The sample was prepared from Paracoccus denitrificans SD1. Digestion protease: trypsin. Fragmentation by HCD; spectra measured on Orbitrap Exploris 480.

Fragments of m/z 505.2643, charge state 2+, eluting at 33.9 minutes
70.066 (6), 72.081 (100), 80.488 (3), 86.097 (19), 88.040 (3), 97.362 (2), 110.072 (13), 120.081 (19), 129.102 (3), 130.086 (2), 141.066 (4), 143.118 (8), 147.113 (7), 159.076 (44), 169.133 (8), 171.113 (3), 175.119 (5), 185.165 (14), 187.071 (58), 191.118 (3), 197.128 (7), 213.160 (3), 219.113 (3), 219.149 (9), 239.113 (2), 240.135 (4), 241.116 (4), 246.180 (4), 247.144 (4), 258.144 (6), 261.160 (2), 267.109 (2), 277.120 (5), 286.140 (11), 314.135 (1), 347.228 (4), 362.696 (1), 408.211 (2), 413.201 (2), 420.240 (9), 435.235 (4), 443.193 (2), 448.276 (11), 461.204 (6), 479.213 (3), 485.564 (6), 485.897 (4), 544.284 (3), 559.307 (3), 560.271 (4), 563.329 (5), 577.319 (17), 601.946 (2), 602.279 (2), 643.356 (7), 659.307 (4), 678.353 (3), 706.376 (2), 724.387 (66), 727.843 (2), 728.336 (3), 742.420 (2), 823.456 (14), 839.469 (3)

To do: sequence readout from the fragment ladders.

Converting the precursor at m/z 505.2643 (2+) to neutral mass gives 1008.514 Da.

Take water plus a proton (19.018) as the start and read the y series from the C-terminus:
y1 147.113: +128.095 = K
y2 246.180: +99.067 = V
y3 347.228: +101.048 = T
y4 448.276: +101.048 = T
y5 577.319: +129.043 = E
y6 724.387: +147.068 = F
y7 823.456: +99.069 = V
Going from the last y ion to the whole peptide (MH+): 186.07 = a gap that could be W, or A + D, or E + G

b ladder, starting at 1.007 for a proton, read from the N-terminus:
b(n) 187.071: +186.064 = a gap that could be W, or A + D, or E + G
b(n) 286.140: +99.069 = V

These steps get as far as [186.064]VFETTVK, leaving the gaps open.

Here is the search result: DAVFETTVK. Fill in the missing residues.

186.064: DA, 186.064 by calculation
The whole peptide comes to 1008.513 Da, against 1008.514 measured.

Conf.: 0.99
Fragment assignments:
147.113 y1
246.180 y2
347.228 y3
448.276 y4
577.319 y5
724.387 y6
362.696 y6(2+)
823.456 y7
187.071 b2
286.140 b3
129.102 y1-H2O
130.086 y1-NH3
559.307 y5-H2O
706.376 y6-H2O
88.040 a1
159.076 a2
258.144 a3
143.118 internal AV-CO
171.113 internal AV
219.149 internal VF-CO
247.144 internal VF
277.120 internal FE
479.213 internal FETT
72.081 imm. V
120.081 imm. F